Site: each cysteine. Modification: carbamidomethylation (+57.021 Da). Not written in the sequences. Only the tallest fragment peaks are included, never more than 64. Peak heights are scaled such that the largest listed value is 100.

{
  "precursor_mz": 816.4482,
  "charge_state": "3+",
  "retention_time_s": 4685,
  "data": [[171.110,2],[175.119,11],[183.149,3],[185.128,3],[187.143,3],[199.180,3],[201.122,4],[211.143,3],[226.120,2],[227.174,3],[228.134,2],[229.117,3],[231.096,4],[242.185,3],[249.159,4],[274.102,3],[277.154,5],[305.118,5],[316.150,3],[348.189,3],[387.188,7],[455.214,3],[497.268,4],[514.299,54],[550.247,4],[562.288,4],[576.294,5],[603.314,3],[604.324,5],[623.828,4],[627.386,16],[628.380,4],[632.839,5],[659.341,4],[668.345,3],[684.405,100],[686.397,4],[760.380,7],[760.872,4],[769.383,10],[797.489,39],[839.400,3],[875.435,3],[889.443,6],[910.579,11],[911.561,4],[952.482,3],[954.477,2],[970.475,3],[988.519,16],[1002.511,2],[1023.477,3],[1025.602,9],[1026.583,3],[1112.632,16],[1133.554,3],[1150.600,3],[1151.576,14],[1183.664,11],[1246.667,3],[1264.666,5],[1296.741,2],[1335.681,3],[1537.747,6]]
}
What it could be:
* LKTEMGTGAVYLASDLLGLPLER (very strong)
Modified residues: none
Formula: C109H183N27O34S
Residues whose order the peaks leave open: L1-K2, T3-M5, G6-A9, P20-E22
Peaks accounted for: y(1) at 175.119; y(4) at 514.299; y(5) at 627.386; y(6) at 684.405; y(7) at 797.489; y(8) at 910.579; y(9) at 1025.602; y(10) at 1112.632; y(11) at 1183.664; y(12) at 1296.741; b(2) at 242.185; b(5) at 603.314; b(9) at 889.443; b(10) at 988.519; b(11) at 1151.576; b(11)^2 at 576.294; b(12) at 1264.666; b(12)^2 at 632.839; b(13) at 1335.681; b(13)^2 at 668.345; b(15) at 1537.747; b(15)^2 at 769.383; y(4)-NH3 at 497.268; b(11)-H2O at 1133.554; b(12)-H2O at 1246.667; b(12)-H2O^2 at 623.828; b(13)-H2O^2 at 659.341; b(15)-H2O^2 at 760.380; b(15)-NH3^2 at 760.872; int LP-CO at 183.149; int LA at 185.128; int LL-CO at 199.180; int DL-CO at 201.122; int LP at 211.143; int LL at 227.174; int GAV at 228.134; int DL at 229.117; int TE at 231.096; int YL-CO at 249.159; int ASD at 274.102; int YL at 277.154; int SDL at 316.150; int YLA at 348.189; int LASD at 387.188

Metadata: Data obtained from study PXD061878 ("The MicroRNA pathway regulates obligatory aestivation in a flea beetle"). The sample derives from Psylliodes chrysocephalus. The enzyme used for digestion was trypsin. Measured on Q Exactive (HCD).